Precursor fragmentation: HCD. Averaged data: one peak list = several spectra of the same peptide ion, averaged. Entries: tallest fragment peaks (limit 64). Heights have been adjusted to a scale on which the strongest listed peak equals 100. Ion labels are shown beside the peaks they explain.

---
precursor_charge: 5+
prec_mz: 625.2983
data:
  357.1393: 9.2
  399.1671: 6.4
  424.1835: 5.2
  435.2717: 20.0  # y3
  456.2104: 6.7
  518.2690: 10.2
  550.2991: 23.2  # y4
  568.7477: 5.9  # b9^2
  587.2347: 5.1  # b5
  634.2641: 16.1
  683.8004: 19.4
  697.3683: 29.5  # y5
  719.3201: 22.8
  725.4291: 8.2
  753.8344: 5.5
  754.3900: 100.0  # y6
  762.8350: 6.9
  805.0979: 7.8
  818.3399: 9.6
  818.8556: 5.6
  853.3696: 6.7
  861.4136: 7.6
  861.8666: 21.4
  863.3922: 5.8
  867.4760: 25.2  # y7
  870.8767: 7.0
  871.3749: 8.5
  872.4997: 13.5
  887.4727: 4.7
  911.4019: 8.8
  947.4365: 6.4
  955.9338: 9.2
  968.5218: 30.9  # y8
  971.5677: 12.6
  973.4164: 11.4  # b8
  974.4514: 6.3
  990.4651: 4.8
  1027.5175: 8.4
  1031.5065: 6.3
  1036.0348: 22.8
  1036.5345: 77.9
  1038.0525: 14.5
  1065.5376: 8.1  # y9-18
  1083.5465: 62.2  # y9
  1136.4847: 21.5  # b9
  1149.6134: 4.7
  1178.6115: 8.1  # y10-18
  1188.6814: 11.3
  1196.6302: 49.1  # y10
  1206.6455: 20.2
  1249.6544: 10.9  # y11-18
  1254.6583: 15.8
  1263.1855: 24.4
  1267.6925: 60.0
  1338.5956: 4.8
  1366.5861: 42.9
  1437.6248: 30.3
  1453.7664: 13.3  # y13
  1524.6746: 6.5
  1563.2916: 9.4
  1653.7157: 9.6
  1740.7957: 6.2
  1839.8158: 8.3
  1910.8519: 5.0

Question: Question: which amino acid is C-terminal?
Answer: Arginine, R.

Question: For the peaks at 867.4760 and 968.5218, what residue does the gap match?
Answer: Difference 101.0458, in line with threonine (T) (residue mass 101.0477).

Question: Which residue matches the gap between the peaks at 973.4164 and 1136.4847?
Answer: The gap amounts to 163.0683; the matching residue is tyrosine (Y) at residue mass 163.0633.

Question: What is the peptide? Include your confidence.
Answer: DIDENRTEYM[Oxidation]VASESVALDTLGFDFLR [99%]

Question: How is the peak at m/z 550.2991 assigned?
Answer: The peak at m/z 550.2991 is the ion y4, which here means the last 4 residues (DFLR), charge 1+.

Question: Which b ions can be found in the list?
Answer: b5, b8 and b9.

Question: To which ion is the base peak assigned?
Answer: Peak at m/z 754.3900, assigned y6: the last 6 residues (GFDFLR), charge 1+.

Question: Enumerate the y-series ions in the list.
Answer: y3, y4, y5, y6, y7, y8, y9, y10 and y13.